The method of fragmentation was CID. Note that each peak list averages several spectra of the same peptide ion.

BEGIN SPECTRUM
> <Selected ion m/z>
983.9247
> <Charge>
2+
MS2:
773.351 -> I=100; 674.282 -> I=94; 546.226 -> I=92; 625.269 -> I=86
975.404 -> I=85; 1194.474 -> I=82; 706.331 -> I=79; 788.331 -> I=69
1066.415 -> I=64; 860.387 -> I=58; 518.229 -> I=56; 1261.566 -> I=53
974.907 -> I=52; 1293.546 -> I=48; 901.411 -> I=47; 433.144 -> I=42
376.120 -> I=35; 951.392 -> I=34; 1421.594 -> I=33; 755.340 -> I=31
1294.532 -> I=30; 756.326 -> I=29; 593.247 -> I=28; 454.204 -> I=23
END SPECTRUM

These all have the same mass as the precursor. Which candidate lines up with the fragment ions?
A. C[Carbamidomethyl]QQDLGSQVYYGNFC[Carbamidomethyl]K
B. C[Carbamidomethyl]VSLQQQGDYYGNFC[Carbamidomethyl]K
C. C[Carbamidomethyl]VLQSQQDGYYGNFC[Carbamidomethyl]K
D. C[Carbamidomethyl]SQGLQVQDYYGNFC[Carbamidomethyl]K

Selected: D, C[Carbamidomethyl]SQGLQVQDYYGNFC[Carbamidomethyl]K.

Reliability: very strong
Interpreted peaks:
m/z 773.351: b_7
m/z 674.282: b_6
m/z 546.226: b_5
m/z 625.269: y_5
m/z 975.404: precursor-NH3^2
m/z 1194.474: y_9
m/z 788.331: y_6
m/z 1066.415: y_8
m/z 860.387: y_14^2
m/z 518.229: a_5
m/z 974.907: precursor-H2O^2
m/z 1293.546: y_10
m/z 901.411: b_8
m/z 433.144: b_4
m/z 376.120: b_3
m/z 951.392: y_7
m/z 1421.594: y_11
m/z 755.340: b_7-H2O
m/z 1294.532: y_10 iso1
m/z 756.326: b_7-NH3
m/z 454.204: y_3